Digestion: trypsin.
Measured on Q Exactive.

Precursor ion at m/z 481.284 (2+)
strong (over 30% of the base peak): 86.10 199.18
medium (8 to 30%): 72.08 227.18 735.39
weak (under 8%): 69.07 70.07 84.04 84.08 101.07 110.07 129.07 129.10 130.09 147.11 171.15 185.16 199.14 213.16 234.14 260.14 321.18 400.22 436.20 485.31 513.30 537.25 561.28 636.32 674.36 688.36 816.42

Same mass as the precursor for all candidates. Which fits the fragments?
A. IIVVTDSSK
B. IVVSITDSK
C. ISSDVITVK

Candidate A, IIVVTDSSK.

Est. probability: 0.90
Fragment ions:
- 86.10: imm. L/I
- 199.18: a2
- 735.39: y7
- 227.18: b2
- 72.08: imm. V
- 636.32: y6
- 84.08: imm. K-NH3
- 537.25: y5
- 321.18: y3
- 147.11: y1
- 129.10: y1-H2O
- 171.15: VV-CO internal
- 130.09: y1-NH3
- 185.16: IV-CO internal
- 199.14: VV internal
- 436.20: y4
- 234.14: y2
- 213.16: IV internal